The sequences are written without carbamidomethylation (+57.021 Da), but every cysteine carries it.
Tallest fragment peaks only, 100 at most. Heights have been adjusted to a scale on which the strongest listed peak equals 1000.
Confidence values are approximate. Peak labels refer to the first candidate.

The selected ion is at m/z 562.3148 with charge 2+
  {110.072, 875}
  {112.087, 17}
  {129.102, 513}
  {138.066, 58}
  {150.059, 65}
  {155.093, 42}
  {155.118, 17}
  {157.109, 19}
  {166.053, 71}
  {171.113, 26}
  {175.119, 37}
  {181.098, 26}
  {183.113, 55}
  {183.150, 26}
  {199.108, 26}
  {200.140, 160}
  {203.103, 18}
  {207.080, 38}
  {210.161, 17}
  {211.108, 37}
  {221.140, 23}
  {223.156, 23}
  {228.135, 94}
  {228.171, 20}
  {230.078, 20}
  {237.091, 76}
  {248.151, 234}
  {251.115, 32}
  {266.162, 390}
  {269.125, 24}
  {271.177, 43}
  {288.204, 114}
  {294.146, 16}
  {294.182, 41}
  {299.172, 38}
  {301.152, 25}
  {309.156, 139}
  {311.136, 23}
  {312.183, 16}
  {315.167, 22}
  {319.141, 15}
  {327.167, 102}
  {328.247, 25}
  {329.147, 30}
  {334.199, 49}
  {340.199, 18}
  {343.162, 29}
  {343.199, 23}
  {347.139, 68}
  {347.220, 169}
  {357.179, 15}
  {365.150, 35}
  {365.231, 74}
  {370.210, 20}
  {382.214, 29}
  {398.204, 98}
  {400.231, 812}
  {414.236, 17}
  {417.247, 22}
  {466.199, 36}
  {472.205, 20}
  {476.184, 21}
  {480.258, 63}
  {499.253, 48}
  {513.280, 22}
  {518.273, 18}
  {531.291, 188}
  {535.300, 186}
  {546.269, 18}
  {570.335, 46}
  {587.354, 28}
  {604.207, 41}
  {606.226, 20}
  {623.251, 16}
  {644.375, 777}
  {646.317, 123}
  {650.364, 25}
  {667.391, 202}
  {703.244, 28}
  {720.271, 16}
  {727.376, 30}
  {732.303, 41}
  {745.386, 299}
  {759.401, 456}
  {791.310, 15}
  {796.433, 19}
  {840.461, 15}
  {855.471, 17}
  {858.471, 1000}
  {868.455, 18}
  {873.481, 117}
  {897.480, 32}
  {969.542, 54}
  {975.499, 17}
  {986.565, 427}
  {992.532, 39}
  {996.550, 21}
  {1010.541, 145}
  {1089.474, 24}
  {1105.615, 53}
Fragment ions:
  288.204 y_2 +RL
  417.247 y_3 +E
  587.354 y_5 +GI
  294.182 y_5^2
  644.375 y_6 +G
  759.401 y_7 +D
  858.471 y_8 +V
  986.565 y_9 +K
  266.162 b_2 +HK
  365.231 b_3 +V
  480.258 b_4 +D
  992.532 b_9
  271.177 y_2-17
  840.461 y_8-18
  969.542 y_9-17
  248.151 b_2-18
  347.220 b_3-18
  975.499 b_9-17
  171.113 internal-GI
  228.135 internal-GGI
  228.171 internal-KV
  230.078 internal-DGG
  329.147 internal-VDGG
  343.162 internal-DGGI
  343.199 internal-KVD
  357.179 internal-GGIE
  110.072 immonium H
  112.087 immonium R-17
Proposed peptide: HKVDGGIERL, 99%
Error: +0.4 ppm
Cleavages seen: 8 of 9
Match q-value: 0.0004
Protein match: Very-long-chain 3-oxooacyl-coA reductase let-767 (let-767, Q09517)
Residues: 145-154
Neutral mass: 1122.615 Da
Residues whose order the peaks leave open: G6-I7

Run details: The sample material stems from Caenorhabditis elegans. The sample: strain: syp-4::ha(ie29); gfp::cosa-1(meIs8); genotype: HA-tagged SYP-4, GFP-tagged COSA-1; material: meiotic nuclei from germline; time: young adult (48 hours after L1); medium: peptone-enriched nematode growth medium with E. coli OP50; treatment: bait: anti-HA antibody (SYP-4::HA); extract: anti-HA immunoprecipitation, in-gel digestion. Protease for the digest: chymotrypsin.